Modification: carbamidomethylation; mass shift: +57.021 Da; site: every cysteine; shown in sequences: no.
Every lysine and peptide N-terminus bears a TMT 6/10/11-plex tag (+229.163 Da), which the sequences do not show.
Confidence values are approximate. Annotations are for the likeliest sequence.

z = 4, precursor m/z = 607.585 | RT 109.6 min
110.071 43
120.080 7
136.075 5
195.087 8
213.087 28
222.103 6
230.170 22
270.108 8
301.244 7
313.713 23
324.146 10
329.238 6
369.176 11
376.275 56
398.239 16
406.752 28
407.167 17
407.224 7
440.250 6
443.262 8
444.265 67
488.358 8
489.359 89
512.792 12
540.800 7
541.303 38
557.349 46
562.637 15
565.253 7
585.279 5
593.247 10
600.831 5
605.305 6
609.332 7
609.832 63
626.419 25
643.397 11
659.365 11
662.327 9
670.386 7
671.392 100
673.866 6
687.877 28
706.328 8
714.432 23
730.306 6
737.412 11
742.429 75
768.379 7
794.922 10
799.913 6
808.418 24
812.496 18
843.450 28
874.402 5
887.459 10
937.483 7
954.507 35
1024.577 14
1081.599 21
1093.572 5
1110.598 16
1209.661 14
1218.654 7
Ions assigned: 376.275 (y1+), 489.359 (y2+), 626.419 (y3+), 313.713 (y3++), 812.496 (y4+), 406.752 (y4++), 1024.577 (y6+), 512.792 (y6++), 1081.599 (y7+), 541.303 (y7++), 1218.654 (y8+), 609.832 (y8++), 659.365 (y9++), 687.877 (y10++), 737.412 (y11++), 794.922 (y12++), 843.450 (y13++), 562.637 (y13+++), 329.238 (b1+), 444.265 (b2+), 557.349 (b3+), 671.392 (b4+), 742.429 (b5+), 954.507 (b7+), 1110.598 (b9+), 1209.661 (b10+), 673.866 (b11++), 808.418 (b14++), 398.239 (y4-NH3++), 600.831 (y8-H2O++), 937.483 (b7-NH3+), 1093.572 (b9-NH3+), 301.244 (a1+), 643.397 (a4+), 714.432 (a5+), 195.087 (int HG), 213.087 (int PD), 270.108 (int GPD), 324.146 (int WH), 369.176 (int PDVG), 407.167 (int HGPD), 605.305 (int PDVGVH), 110.071 (Imm-H), 230.170 (cleaved tag)
Possible sequences:
  VDINAPDVGVHGPDWHLK (0.99)
Chemical formula: C105[13C]8H173N27[15N]2O30; Calculated monoisotopic mass: 2426.3112 Da; Matched intensity: 89%; Bonds covered: 16 of 17; Taxon: Felis catus; Stretches of unproven order: P13-D14

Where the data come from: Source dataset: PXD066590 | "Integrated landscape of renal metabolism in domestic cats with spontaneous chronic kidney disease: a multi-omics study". Sampled organism(s): Felis catus. The sample: material: kidney medulla. Digestion protease: trypsin. MS instrument: Orbitrap Fusion Lumos.